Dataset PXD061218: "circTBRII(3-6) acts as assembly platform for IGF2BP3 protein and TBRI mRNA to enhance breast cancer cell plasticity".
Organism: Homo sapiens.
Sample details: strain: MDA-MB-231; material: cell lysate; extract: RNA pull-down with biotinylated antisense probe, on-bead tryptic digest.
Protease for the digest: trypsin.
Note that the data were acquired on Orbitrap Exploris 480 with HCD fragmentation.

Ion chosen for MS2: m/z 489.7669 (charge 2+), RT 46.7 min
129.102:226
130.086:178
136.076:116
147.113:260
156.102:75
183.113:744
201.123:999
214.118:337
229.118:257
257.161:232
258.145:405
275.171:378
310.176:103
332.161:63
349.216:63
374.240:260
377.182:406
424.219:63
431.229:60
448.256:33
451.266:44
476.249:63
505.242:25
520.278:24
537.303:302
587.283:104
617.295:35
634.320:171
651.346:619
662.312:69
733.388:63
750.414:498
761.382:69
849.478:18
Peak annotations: y1 +K at 147.113, y2 +Q at 275.171, y3 +V at 374.240, y4 +Y at 537.303, y5 +N at 651.346, y6 +V at 750.414, y7 +V at 849.478, b2 +EV at 229.118, y1-H2O at 129.102, y1-NH3 at 130.086, y2-H2O at 257.161, y2-NH3 at 258.145, y4-NH3 at 520.278, y5-NH3 at 634.320, y6-NH3 at 733.388, b3-H2O at 310.176, b4-H2O at 424.219, b5-H2O at 587.283, a2 at 201.123, internal VN at 214.118, internal VNY at 377.182, internal VVNY at 476.249, internal NYVQ at 505.242, immonium Y at 136.076
Peptide candidates:
1) EVVNYVQK | high
Chemical formula: C44H71N11O14 | Calculated mass: 977.5182 Da | Explained intensity: 83% | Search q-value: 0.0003 | Protein match: RecQ-mediated genome instability protein 1 (RMI1, Q9H9A7) | Location: 446-453 | Protein's organism: Homo sapiens | Observed mass: 977.519 Da